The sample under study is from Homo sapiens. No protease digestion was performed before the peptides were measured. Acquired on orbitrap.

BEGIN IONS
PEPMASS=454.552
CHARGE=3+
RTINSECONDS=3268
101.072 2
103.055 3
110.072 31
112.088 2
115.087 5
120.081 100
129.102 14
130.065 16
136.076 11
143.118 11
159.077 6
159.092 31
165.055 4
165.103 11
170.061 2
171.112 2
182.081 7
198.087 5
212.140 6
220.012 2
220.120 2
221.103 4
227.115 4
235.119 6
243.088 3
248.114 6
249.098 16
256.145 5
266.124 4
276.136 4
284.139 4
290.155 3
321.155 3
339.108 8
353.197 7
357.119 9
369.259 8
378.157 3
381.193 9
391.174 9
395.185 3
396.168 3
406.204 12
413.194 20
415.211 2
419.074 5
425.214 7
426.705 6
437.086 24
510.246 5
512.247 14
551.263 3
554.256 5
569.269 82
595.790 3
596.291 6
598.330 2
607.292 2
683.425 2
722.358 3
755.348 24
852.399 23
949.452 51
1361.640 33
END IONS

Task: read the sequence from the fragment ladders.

The precursor, m/z 454.552 with charge state 3+, has neutral mass 1360.634 Da.

y series (read from the C-terminus; start 19.018, water plus a proton):
y1 182.081: +163.063 = Y
y3 425.214: +243.133 = a gap (could be D + K, or R + S, in either order)
y4 512.247: +87.033 = S
y5 569.269: +57.022 = G
y6 755.348: +186.079 = W
y7 852.399: +97.051 = P
y8 949.452: +97.053 = P
From: last y ion; to: whole peptide (MH+); difference: 412.19 = a gap of unknown composition

Stepping through the b ions from the N-terminus, beginning from a proton (1.007):
b2 276.136: +275.129 = a gap (could be F + Q, or K + M(+15.99), in either order)
b3 413.194: +137.058 = H
b4 510.246: +97.052 = P
b5 607.292: +97.046 = P

Sequence with mass gaps: (275.129 Da)HPPWGS(243.133 Da)Y.

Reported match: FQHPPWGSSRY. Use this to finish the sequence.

FQ accounts for the 275.129 gap (calc. 275.127).
SR accounts for the 243.133 gap (calc. 243.133).
The peptide's calculated mass is 1360.631 Da.

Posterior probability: 99%
Identified fragments:
* 182.081 = y1
* 425.214 = y3
* 512.247 = y4
* 569.269 = y5
* 755.348 = y6
* 852.399 = y7
* 426.705 = y7^2+
* 949.452 = y8
* 276.136 = b2
* 413.194 = b3
* 510.246 = b4
* 607.292 = b5
* 321.155 = y2-17
* 248.114 = y4-17^2+
* 551.263 = y5-18
* 395.185 = b3-18
* 396.168 = b3-17
* 1361.640 = p
* 235.119 = int HP
* 256.145 = int PW-28
* 266.124 = int QH
* 284.139 = int PW
* 381.193 = int PPW
* 101.072 = Imm-Q
* 110.072 = Imm-H
* 112.088 = Imm-R-17
* 120.081 = Imm-F
* 136.076 = Imm-Y
* 159.092 = Imm-W